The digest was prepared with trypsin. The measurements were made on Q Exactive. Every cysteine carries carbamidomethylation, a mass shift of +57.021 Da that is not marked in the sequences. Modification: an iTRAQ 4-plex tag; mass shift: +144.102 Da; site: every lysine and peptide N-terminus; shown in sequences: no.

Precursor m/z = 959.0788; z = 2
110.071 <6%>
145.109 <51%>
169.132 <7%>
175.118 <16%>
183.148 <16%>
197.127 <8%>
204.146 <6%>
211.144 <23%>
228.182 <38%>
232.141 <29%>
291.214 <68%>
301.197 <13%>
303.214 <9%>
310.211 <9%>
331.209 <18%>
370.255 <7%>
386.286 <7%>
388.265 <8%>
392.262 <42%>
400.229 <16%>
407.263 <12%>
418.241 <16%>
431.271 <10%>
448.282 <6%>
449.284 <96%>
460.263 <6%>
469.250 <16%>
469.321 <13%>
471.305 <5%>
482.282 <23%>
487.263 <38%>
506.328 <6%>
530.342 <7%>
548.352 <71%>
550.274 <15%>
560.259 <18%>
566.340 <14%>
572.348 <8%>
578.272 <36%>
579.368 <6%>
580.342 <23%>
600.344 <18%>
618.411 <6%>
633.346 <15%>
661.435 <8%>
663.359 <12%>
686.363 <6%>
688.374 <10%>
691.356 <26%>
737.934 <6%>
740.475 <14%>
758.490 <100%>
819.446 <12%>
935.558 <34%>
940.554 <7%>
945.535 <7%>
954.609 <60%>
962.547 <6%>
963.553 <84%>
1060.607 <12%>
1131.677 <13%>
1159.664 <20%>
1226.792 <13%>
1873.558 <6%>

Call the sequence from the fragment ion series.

The precursor ion (m/z 959.0788, charge 2+) has a neutral mass of 1916.143 Da.

For the y series, read from the C-terminus and start from water plus a proton (19.018):
y1 291.214: +272.196 = K(+144.10)
y2 392.262: +101.048 = T
y3 449.284: +57.022 = G
y4 548.352: +99.068 = V
y5 661.435: +113.083 = L/I
y6 758.490: +97.055 = P
y8 954.609: +196.119 = maybe P + V; order not shown
Last y -> MH+ (whole peptide): 962.54 = unidentified residues

b-ion ladder, read starting at the N-terminus, from a single proton (1.007):
b1 232.141: +231.134 = S with the terminal +144.10
b2 331.209: +99.068 = V
b3 418.241: +87.032 = S
b4 578.272: +160.031 = C(+57.02)
b5 691.356: +113.084 = L/I
b6 963.553: +272.197 = K(+144.10)
b7 1060.607: +97.054 = P
b8 1159.664: +99.057 = V

Match = SVSCLKPVPIVGTK, mass (calc.) = 1916.149 Da. The masses do not tell L from I, so that choice is not read from the ladders.

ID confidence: 0.99
Fragment annotation: 291.214 is y1+ +K | 392.262 is y2+ +T | 449.284 is y3+ +G | 548.352 is y4+ +V | 661.435 is y5+ +I | 758.490 is y6+ +P | 954.609 is y8+ +PV | 232.141 is b1+ +S | 331.209 is b2+ +V | 418.241 is b3+ +S | 578.272 is b4+ +C | 691.356 is b5+ +L | 963.553 is b6+ +K | 1060.607 is b7+ +P | 1159.664 is b8+ +V | 580.342 is b8++ | 431.271 is y3-H2O+ | 530.342 is y4-H2O+ | 740.475 is y6-H2O+ | 400.229 is b3-H2O+ | 560.259 is b4-H2O+ | 945.535 is b6-H2O+ | 204.146 is a1+ | 303.214 is a2+ | 550.274 is a4+ | 663.359 is a5+ | 935.558 is a6+ | 1131.677 is a8+ | 169.132 is internal PV-CO | 183.148 is internal PI-CO | 197.127 is internal PV | 211.144 is internal PI | 310.211 is internal VPI | 370.255 is internal KP | 386.286 is internal LK | 407.263 is internal PVPI | 469.321 is internal KPV | 633.346 is internal SCLK | 145.109 is cleaved tag